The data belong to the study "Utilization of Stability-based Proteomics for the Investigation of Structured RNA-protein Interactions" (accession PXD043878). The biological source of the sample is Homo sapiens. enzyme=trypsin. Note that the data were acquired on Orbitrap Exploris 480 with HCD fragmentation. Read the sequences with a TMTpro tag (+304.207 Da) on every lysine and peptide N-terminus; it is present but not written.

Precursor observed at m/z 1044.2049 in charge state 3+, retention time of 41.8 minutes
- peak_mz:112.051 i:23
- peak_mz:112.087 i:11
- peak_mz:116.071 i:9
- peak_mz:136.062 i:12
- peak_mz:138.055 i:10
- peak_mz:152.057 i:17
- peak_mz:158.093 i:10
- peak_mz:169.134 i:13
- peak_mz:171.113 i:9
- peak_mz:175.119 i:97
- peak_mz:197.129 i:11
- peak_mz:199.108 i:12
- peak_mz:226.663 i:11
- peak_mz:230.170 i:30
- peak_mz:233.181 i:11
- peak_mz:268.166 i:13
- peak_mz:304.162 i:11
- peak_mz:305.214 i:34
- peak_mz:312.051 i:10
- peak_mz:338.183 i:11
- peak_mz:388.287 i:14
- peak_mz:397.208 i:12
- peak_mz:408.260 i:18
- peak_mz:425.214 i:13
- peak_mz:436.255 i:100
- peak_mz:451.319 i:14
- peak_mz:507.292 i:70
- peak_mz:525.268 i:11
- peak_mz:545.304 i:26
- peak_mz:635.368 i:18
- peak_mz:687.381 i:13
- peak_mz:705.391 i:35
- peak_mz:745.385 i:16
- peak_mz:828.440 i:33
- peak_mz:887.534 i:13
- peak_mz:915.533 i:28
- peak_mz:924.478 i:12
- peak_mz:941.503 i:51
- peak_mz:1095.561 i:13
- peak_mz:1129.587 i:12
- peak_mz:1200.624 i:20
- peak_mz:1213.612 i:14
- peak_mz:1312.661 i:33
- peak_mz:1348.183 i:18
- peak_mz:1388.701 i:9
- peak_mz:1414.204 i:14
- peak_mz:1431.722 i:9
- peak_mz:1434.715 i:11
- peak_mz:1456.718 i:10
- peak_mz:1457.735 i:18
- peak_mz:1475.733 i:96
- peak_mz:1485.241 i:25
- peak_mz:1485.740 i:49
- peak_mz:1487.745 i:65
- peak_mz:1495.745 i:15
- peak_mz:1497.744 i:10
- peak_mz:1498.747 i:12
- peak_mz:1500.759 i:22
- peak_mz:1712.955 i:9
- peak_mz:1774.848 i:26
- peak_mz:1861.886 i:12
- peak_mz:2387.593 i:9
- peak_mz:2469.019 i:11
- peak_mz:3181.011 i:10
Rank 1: MAPTPIPTRSPSDSSTASTPVAEQIER [0.99]
Elemental formula: C126[13C]7H221N35[15N]2O47S; Precursor error: -0.3 ppm; Protein: Drebrin (DBN1, Q16643); Residues: 328-354
Annotated peaks:
b1 436.26
y1 175.12
y14 1475.73
b2 507.29
y8 941.50
b4 705.39
tag ion 305.21
y25++ 1312.66
b13++ 828.44
b6 915.53
y4 545.30
y17 1774.85
y11 1200.62
a1 408.26
y26++ 1348.18
b9++ 635.37
y14-H2O 1457.74
y6 745.39
y23++ 1213.61
internal PV-CO 169.13
internal PVA 268.17
b19++ 1095.56
a6 887.53
b4-H2O 687.38
y8-NH3 924.48
internal PVAE 397.21
y10 1129.59
y18 1861.89
internal PT 199.11
internal PV 197.13
internal PVAEQ 525.27
y2 304.16
Imm-R-NH3 112.09
y1-NH3 158.09
internal VA 171.11
y13 1388.70